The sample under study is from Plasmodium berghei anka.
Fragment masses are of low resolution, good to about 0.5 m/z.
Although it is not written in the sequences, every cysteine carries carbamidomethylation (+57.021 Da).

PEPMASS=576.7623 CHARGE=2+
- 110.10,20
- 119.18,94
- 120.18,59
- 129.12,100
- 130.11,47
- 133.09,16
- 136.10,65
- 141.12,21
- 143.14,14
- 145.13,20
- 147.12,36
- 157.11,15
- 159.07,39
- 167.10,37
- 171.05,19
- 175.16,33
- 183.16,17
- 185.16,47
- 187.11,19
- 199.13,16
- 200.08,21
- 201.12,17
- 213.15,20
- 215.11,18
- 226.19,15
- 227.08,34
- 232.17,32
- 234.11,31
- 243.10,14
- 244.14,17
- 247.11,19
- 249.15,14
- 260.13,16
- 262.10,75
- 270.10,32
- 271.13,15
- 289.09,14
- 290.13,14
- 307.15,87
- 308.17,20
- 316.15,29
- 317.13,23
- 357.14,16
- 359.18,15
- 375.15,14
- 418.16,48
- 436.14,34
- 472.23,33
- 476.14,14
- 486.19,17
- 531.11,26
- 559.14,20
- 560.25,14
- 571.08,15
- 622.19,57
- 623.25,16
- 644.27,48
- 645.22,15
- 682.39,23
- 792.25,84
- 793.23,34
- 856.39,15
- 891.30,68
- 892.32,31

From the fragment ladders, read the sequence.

The precursor has m/z 576.7623 and charge 2+, which gives a neutral mass of 1151.510 Da.

Beginning at water plus a proton (19.018), read the y ions from the C-terminus:
y1 147.12: +128.10 = K/Q
y2 307.15: +160.03 = C(+57.02)
y3 436.14: +128.99 = E
y4 622.19: +186.05 = W
y6 792.25: +170.06 = a gap consistent with A + V, or G + L/I
y7 891.30: +99.05 = V
Delta mass, final y ion to intact peptide (MH+): 261.22 = a gap consistent with C(+57.02) + T, or F + N, or M(+15.99) + N

From the N-terminus, the b series, with one proton (1.007) as its origin:
b2 262.10: +261.09 = a gap consistent with C(+57.02) + T, or F + N, or M(+15.99) + N
b(n) 418.16: +156.06 = a gap consistent with R, or G + V
b(n) 531.11: +112.95 = L/I

The complement of y 792.25 lies 56.89 from b 418.16: G

These steps get as far as [261.09]VGLWEC(K/Q), leaving the gaps open. Leu and Ile weigh the same, so both are written L.

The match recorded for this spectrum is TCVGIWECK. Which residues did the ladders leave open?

261.09 = TC[+57.0215] (calculated 261.078)
Peptide mass: 1151.510 Da (calculated).

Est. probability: 99%
Interpreted peaks:
m/z 147.12: y1
m/z 307.15: y2
m/z 436.14: y3
m/z 622.19: y4
m/z 792.25: y6
m/z 891.30: y7
m/z 262.10: b2
m/z 418.16: b4
m/z 531.11: b5
m/z 129.12: y1-18
m/z 289.09: y2-18
m/z 244.14: b2-18
m/z 234.11: a2
m/z 159.07: W immonium
m/z 623.25: y4 M+1
m/z 793.23: y6 M+1
m/z 892.32: y7 M+1